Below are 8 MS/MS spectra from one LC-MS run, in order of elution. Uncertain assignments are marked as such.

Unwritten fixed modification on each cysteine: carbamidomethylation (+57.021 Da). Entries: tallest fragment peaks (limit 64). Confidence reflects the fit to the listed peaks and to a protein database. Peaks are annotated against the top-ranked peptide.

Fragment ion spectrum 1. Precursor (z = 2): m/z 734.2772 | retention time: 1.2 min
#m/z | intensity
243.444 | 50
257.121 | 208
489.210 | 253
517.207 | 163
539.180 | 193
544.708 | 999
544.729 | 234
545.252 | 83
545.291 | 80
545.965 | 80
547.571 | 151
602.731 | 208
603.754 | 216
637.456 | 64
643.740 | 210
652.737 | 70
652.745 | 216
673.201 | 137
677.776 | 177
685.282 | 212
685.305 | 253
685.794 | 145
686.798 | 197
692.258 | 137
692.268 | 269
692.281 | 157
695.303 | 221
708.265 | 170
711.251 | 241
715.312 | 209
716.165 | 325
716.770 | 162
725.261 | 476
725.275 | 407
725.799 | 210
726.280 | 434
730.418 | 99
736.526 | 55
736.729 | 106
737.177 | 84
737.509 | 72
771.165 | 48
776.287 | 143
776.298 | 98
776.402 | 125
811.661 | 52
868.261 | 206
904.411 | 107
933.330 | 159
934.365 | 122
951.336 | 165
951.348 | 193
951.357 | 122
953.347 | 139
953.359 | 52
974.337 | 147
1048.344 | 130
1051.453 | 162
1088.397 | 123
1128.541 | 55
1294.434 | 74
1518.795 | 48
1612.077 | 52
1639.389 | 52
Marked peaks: 692.27 y4 | 951.35 y7 | 544.71 y8^2 | 652.75 y10^2 | 517.21 b4 | 776.29 b7 | 933.33 y7-H2O | 643.74 y10-H2O^2 | 489.21 a4 | 685.28 precursor-H3PO4^2 | 725.28 precursor-H2O^2
Best hit: YTDHGSDHHY[+79.9663]R [90%]
Modifications: phosphorylation on Y10 | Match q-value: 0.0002 | Order not shown by the fragments: T2-D3, G5-D7, H8-R11

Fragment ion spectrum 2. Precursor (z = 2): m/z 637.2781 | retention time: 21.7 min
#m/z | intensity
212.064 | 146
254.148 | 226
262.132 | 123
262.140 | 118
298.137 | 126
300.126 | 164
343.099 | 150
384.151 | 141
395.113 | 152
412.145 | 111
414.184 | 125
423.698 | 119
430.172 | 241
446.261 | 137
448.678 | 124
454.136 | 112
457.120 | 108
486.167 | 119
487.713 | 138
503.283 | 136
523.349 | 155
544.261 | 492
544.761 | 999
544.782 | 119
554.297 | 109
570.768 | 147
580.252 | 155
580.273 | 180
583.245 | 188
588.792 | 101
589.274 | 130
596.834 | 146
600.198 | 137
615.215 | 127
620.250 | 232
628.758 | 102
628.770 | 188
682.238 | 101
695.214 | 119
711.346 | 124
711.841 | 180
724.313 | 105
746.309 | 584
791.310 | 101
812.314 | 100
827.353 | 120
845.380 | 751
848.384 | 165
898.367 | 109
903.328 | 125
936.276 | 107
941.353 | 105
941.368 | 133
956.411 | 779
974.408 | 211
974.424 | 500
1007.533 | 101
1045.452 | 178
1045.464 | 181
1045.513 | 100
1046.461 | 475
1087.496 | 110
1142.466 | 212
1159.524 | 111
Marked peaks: 262.14 y2 | 446.26 y4 | 503.28 y5 | 746.31 y6 | 845.38 y7 | 974.42 y8 | 487.71 y8^2 | 1045.46 y9 | 1159.52 y10 | 580.25 y10^2 | 300.13 b3 | 941.37 b8 | 414.18 y7-H2O^2 | 956.41 y8-H2O | 1142.47 y10-NH3 | 212.06 b2-NH3 | 412.15 b4-NH3 | 628.76 precursor-NH3^2
Best hit: NNAEVY[+79.9663]GIADK [99%]
Modifications: phosphorylation on Y6 | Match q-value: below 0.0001 | Order not shown by the fragments: D10-K11

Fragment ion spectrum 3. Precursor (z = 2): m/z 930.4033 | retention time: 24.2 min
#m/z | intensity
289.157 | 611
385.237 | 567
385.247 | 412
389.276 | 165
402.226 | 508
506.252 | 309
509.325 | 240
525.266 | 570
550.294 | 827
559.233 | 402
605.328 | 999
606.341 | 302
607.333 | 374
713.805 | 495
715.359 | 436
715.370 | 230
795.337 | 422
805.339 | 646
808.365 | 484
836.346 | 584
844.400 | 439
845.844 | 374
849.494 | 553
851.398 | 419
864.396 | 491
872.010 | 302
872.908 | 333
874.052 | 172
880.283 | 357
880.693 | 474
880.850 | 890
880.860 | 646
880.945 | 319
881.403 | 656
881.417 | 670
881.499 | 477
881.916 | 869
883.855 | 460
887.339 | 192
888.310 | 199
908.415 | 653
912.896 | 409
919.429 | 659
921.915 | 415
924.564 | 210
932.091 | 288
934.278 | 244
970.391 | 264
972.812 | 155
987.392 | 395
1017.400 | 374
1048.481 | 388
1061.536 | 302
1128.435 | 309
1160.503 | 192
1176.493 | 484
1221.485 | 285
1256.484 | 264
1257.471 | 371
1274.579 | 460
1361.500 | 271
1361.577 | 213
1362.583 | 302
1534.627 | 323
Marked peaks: 605.33 y5 | 887.34 y7 | 1361.50 y11 | 880.86 y15^2 | 385.25 b4 | 715.36 b7 | 844.40 b8 | 1176.49 y10-H3PO4 | 1256.48 y10-H2O | 1257.47 y10-NH3 | 836.35 y14-H2O^2 | 881.42 precursor-H3PO4^2 | 881.92 precursor-H3PO4^2 M+1
Best hit: VATLNSEEES[+79.9663]DPPTYK [99%]
Modifications: phosphorylation on S10 | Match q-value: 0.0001 | Order not shown by the fragments: A2-L4, S6-E7, S10-D11, P12-K16

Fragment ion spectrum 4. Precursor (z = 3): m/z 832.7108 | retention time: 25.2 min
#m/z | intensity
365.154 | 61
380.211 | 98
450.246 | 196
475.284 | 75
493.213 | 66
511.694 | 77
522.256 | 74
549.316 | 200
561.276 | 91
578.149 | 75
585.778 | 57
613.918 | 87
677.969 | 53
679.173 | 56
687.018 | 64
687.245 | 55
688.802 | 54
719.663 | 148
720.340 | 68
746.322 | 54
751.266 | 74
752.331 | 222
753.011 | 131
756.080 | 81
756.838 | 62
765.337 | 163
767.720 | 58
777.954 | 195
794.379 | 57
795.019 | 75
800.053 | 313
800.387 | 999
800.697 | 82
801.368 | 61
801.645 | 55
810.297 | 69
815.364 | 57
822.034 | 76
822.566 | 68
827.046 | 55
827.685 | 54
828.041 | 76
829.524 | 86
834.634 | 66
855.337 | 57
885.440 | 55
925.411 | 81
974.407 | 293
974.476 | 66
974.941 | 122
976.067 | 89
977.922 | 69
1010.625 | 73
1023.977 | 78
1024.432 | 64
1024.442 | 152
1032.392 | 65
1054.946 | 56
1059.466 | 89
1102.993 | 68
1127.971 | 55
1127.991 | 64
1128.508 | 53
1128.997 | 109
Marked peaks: 475.28 y4 | 974.41 y17^2 | 1059.47 y19^2 | 1127.99 y20^2 | 752.33 y20^3 | 795.02 y21^3 | 450.25 b4 | 549.32 b5 | 765.34 b14^2 | 1054.95 b19^2 | 925.41 y17-H3PO4^2 | 974.94 y18-H3PO4^2 | 756.84 b14-NH3^2 | 800.05 precursor-H3PO4^3 | 827.05 precursor-NH3^3
Best hit: LQHAVPADDGTTRS[+79.9663]PS[+79.9663]IDSIQK [45%]; alternatively LQHAVPADDGTTRS[+79.9663]PSIDS[+79.9663]IQK [10%]; alternatively LQHAVPADDGTT[+79.9663]RS[+79.9663]PSIDSIQK [10%]; alternatively LQHAVPADDGTT[+79.9663]RSPS[+79.9663]IDSIQK [5%]; alternatively other [30%]
These differ only in where the modification sits.

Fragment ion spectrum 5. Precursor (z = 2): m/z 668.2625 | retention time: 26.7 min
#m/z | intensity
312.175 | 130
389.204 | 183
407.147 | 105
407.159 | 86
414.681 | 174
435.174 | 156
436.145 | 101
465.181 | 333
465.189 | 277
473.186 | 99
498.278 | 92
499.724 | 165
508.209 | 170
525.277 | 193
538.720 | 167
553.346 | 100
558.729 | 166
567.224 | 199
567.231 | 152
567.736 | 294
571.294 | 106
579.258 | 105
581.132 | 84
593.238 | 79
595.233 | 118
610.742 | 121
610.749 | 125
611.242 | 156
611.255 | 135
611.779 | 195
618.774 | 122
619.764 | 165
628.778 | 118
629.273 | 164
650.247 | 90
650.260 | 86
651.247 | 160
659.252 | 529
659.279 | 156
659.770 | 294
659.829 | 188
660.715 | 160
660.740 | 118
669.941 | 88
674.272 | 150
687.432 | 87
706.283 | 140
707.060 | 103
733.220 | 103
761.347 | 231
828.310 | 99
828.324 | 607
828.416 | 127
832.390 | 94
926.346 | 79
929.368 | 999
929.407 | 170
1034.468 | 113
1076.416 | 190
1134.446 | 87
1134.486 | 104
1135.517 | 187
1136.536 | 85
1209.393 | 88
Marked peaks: 312.18 y2 | 828.32 y5 | 929.37 y6 | 465.19 y6^2 | 1076.42 y7 | 538.72 y7^2 | 567.23 y8^2 | 610.75 y9^2 | 407.16 b4 | 508.21 b5 | 558.73 y8-NH3^2 | 733.22 b6-H2O | 659.25 precursor-H2O^2 | 611.26 y9^2 M+1
Best hit: DSGFTY[+79.9663]SWHR [99%]
Modifications: phosphorylation on Y6 | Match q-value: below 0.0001 | Order not shown by the fragments: Y6-W8, H9-R10

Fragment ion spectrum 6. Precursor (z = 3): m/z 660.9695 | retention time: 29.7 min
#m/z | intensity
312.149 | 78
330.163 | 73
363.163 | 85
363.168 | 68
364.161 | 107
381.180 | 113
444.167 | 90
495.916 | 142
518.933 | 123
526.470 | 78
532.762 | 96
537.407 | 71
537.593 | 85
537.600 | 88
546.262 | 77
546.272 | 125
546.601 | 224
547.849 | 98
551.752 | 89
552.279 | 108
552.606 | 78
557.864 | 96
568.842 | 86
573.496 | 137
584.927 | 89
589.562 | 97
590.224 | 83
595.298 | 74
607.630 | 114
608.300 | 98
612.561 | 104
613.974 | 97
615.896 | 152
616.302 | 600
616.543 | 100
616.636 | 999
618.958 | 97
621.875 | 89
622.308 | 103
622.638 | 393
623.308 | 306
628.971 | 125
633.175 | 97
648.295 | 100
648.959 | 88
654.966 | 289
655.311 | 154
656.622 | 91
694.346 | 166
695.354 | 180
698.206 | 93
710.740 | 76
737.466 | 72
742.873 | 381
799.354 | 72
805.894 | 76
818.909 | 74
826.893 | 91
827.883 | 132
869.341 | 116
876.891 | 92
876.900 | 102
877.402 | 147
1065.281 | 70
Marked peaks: 532.76 y8^2 | 694.35 y11^2 | 742.87 y12^2 | 876.89 y14^2 | 584.93 y14^3 | 330.16 b3 | 312.15 b3-H2O | 654.97 precursor-H2O^3
Best hit: EVTS[+79.9663]PPPEEDRFQELK [85%]; alternatively other [15%]
Modifications: phosphorylation on S4 | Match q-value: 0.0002 | Order not shown by the fragments: E1-V2, P6-E8, E9-K16

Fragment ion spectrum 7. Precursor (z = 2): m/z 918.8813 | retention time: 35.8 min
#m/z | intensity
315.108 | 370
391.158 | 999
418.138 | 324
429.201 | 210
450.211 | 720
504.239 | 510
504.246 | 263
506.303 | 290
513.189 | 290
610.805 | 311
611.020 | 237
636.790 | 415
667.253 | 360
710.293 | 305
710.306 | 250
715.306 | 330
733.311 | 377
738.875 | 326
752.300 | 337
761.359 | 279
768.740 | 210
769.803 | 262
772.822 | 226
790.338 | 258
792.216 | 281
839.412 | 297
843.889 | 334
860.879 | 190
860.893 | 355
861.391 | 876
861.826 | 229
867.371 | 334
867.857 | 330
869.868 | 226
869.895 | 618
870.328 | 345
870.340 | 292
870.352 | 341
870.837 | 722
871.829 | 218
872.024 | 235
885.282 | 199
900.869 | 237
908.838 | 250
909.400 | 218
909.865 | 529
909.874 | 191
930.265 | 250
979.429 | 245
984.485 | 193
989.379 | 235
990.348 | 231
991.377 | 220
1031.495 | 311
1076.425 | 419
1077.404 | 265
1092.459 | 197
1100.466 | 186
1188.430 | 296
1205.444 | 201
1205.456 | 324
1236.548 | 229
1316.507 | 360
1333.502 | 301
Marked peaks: 450.21 y4 | 989.38 y9 | 1076.43 y10 | 1205.46 y11 | 1333.50 y12 | 667.25 y12^2 | 391.16 b4 | 504.25 b5 | 761.36 b7 | 1188.43 y11-NH3 | 1316.51 y12-NH3 | 869.90 precursor-H3PO4^2 | 909.87 precursor-H2O^2
Best hit: GFDALQESSLDS[+79.9663]GMSGR [50%]; alternatively GFDALQESS[+79.9663]LDSGMSGR [20%]; alternatively GFDALQESSLDSGMS[+79.9663]GR [10%]; alternatively GFDALQES[+79.9663]SLDSGMSGR [10%]
These differ only in where the modification sits.

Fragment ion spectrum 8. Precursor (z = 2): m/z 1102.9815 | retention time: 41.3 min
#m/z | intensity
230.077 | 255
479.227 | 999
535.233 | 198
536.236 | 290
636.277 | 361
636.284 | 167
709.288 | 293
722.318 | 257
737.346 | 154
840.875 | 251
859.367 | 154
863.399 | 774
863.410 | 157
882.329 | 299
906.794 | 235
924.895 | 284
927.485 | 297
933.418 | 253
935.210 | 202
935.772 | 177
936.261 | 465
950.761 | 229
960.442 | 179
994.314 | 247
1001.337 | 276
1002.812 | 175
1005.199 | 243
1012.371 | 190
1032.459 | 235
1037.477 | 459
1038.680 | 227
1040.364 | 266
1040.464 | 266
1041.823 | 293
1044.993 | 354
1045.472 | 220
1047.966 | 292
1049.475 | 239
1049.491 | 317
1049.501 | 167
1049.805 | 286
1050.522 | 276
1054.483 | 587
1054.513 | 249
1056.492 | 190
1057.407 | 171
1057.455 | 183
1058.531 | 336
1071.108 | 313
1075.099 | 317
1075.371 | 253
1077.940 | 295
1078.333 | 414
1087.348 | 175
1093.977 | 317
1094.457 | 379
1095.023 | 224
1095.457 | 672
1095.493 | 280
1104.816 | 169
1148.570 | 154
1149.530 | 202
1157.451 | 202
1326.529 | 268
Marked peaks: 535.23 y4 | 636.28 y5 | 863.40 y7 | 1049.48 y8 | 1148.57 y9 | 1057.41 b9 | 1032.46 y8-NH3 | 1040.36 b9-NH3 | 1093.98 precursor-H2O^2 | 1094.46 precursor-NH3^2
Best hit: QIANSQDGY[+79.9663]VWQVTDMNR [50%]; alternatively QIANS[+79.9663]QDGYVWQVTDMNR [40%]
These differ only in where the modification sits.

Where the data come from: The sample was taken from Homo sapiens. Recorded for this sample: strain: HEK293T; material: cell lysate; extract: TiO2 phosphopeptide enrichment. The digest was prepared with trypsin.